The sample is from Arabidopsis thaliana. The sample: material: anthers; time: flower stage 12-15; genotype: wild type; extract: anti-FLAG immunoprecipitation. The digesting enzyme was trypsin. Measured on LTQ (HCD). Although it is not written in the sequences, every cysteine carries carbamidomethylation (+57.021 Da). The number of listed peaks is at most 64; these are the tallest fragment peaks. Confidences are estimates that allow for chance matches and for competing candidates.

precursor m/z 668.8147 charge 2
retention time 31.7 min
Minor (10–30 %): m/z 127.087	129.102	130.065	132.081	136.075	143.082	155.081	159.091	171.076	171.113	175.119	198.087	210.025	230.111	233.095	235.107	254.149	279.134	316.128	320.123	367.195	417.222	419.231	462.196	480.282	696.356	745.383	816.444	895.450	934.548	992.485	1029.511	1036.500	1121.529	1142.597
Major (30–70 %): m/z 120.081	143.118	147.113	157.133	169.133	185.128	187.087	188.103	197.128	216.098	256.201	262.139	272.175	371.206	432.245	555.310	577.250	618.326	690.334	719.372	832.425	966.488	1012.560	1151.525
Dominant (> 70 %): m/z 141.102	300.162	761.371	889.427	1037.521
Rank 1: NTECLTWGIDK
Assignment confidence: 99%
Other contenders: none close
Modifications: only the fixed ones | Formula: C57H89N15O20S | Calculated mass: 1335.6129 Da | Matched intensity: 17% | Bonds covered: 7 of 10 | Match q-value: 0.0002 | Precursor neutral mass: 1335.615 Da
Assignments: 129.102 y1-H2O, 147.113 y1, 159.091 immonium W, 188.103 a2, 198.087 b2-H2O, 216.098 b2, 262.139 y2, 432.245 y4, 618.326 y5, 719.372 y6, 992.485 y8, 1121.529 y9
Looks chimeric with: LWAAAQSEIGYK/2 at m/z 668.85, with 367.195 y3, 371.206 b3, 480.282 y4, 696.356 y6, 895.450 y8, 966.488 y9, 1037.521 y10